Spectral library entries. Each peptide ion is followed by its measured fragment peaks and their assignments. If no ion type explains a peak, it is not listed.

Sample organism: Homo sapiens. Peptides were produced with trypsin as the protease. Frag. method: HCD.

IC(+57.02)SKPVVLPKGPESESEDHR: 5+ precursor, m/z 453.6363
312.179 <100> y2;
684.317 <71> y12(2+);
643.283 <48> y5;
456.548 <39> y12(3+);
102.056 <34> immonium E;
571.742 <30> y10(2+);
246.129 <27> a2;
784.440 <25> b7;
322.145 <23> y5(2+);
175.120 <21> y1;
427.207 <21> y3;
274.124 <21> b2;
556.247 <19> y4;
592.635 <17> y16(3+);
635.792 <16> y11(2+);
590.346 <16> b11(2+);
859.356 <15> y7;
494.242 <13> y13(3+);
509.274 <13> internal PKGPE;
1142.469 <13> y10;
675.808 <12> y12-NH3(2+);
790.895 <12> y14(2+) 13C;
110.072 <12> immonium H;
376.167 <12> internal C(+57.02)SK;
296.199 <11> internal PVV;
790.389 <11> y14(2+)
Reliability: confident

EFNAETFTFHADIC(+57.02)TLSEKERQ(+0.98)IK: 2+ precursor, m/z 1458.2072
1449.198 <100> p-H2O(2+);
1410.597 <38> b12;
1224.533 <36> b10;
1828.933 <35> y15;
373.151 <33> b3-H2O;
1691.874 <33> y14;
1163.086 <32> y19(2+);
1505.819 <31> y12;
462.198 <28> b4;
1385.151 <27> b23(2+);
1320.639 <26> y22(2+) 13C;
391.163 <26> b3;
1295.571 <24> b11;
591.241 <23> b5;
147.113 <23> y1;
692.292 <22> b6;
674.279 <21> b6-H2O;
1523.682 <21> b13;
444.189 <21> b4-H2O;
1620.835 <20> y13;
129.102 <20> y1-H2O;
922.395 <18> b8-H2O;
1263.122 <17> y21(2+);
1976.001 <17> y16;
940.407 <16> b8;
821.347 <15> b7-H2O;
2077.054 <15> y17;
1320.148 <14> y22(2+);
249.123 <14> a2;
1112.562 <14> y18(2+);
277.118 <12> b2;
573.230 <11> b5-H2O;
675.272 <11> b6-NH3;
839.358 <11> b7;
186.087 <10> internal NA;
1196.538 <10> a10;
315.130 <10> internal NAE;
259.108 <10> b2-H2O;
1069.463 <10> b9-H2O;
1227.607 <10> y20(2+);
822.337 <10> b7-NH3
Reliability: confident

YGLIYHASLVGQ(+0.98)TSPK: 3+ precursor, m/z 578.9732
988.536 <100> y10;
618.312 <99> y6;
786.429 <94> y15(2+);
244.165 <78> y2;
563.300 <67> y11(2+);
917.497 <67> y9;
221.092 <52> b2;
717.380 <48> y7;
644.833 <42> y12(2+);
301.128 <42> internal YH;
1125.597 <40> y11;
757.919 <34> y14(2+);
701.377 <31> y13(2+);
331.196 <27> y3;
432.247 <27> y4;
905.453 <25> b8;
450.243 <22> y9-H2O(2+);
147.113 <21> y1;
1000.527 <20> b9-H2O;
284.197 <20> internal GLI;
193.097 <20> a2;
830.465 <19> y8;
334.176 <12> b3;
226.154 <11> y2-H2O;
1288.656 <11> y12;
209.103 <10> internal HA
Reliability: confident